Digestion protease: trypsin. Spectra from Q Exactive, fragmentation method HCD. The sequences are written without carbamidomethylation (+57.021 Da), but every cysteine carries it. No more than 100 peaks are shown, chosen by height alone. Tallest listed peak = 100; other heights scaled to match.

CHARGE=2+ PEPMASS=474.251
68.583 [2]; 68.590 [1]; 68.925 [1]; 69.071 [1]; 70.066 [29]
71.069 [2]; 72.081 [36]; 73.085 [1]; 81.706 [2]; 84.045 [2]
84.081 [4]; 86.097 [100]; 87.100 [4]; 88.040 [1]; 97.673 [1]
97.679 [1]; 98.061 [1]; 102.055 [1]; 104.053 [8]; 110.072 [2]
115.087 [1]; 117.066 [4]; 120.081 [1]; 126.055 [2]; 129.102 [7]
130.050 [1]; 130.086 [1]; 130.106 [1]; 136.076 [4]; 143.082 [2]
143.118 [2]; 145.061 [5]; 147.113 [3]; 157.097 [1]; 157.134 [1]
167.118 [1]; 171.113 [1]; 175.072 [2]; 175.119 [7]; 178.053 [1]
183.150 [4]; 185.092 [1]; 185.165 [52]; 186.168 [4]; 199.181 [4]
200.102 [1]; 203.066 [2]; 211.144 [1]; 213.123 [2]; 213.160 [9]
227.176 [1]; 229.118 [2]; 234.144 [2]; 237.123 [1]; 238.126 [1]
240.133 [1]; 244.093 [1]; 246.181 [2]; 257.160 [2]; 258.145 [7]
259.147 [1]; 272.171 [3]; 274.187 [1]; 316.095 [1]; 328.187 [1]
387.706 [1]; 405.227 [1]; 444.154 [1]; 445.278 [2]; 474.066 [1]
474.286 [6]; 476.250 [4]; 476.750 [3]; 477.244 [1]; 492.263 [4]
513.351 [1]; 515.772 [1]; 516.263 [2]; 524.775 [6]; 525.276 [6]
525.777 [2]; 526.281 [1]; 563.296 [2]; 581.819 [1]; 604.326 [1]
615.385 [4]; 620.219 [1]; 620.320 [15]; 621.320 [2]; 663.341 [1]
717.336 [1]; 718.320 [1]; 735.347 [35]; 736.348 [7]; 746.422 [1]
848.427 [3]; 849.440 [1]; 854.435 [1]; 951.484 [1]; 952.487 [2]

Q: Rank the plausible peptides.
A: VIDGASMVR (prob. 99%)

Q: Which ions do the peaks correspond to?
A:
72.081	immonium V
73.085	immonium V isotope
86.097	immonium L/I
87.100	immonium L/I isotope
88.040	immonium D
104.053	immonium M
175.119	y1
185.165	a2
186.168	a2 isotope
213.160	b2
229.118	internal ID
244.093	internal DGA
257.160	y2-17
274.187	y2
328.187	b3
405.227	y3
492.263	y4
563.296	y5
620.320	y6
621.320	y6 isotope
717.336	y7-18
718.320	y7-17
735.347	y7
736.348	y7 isotope
848.427	y8